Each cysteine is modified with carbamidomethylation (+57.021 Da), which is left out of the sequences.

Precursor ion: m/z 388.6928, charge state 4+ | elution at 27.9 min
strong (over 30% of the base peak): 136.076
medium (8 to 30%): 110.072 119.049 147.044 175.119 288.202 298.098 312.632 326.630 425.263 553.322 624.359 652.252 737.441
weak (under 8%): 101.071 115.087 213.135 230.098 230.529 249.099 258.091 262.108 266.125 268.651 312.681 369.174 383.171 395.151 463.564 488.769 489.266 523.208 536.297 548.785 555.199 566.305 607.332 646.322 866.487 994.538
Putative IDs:
* YPCHQELAQHLR	secure
Elemental formula: C67H102N22O19S
Theoretical neutral mass: 1550.7412 Da
Mass error: +0.6 ppm
Explained intensity: 79%
Backbone bonds with an ion: 11 of 11
Measured neutral mass: 1550.742 Da
Stretches of unproven order: none
Peak assignments: Q immonium 101.071 | H immonium 110.072 | Y immonium 136.076 | y1 175.119 | y3(2+) 213.135 | internal PC-28 230.098 | internal PC 258.091 | internal HQ 266.125 | y4-17(2+) 268.651 | y2 288.202 | internal CH 298.098 | y5(2+) 312.681 | internal PCH 395.151 | y3 425.263 | y11(3+) 463.564 | y8-18(2+) 488.769 | y8-17(2+) 489.266 | internal PCHQ 523.208 | y4-17 536.297 | y4 553.322 | internal CHQE 555.199 | y9(2+) 566.305 | y5-17 607.332 | y5 624.359 | y10(2+) 646.322 | internal PCHQE 652.252 | y6 737.441 | y7 866.487 | y8 994.538

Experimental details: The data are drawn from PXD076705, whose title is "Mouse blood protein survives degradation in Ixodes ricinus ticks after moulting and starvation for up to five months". Sample source (organism): Ixodes ricinus. Pooled ticks were crushed in PBS with protease inhibitor, then reduced, alkylated and cleaned by SP3. Trypsin/Lys-C digest; nano C18 LC with a 66 min gradient; Q Exactive data-dependent acquisition, top 12. The sample: material: whole tick protein extract (pooled ticks). The digesting enzyme was trypsin. Peptides were fragmented with HCD and the spectra were recorded on Q Exactive HF.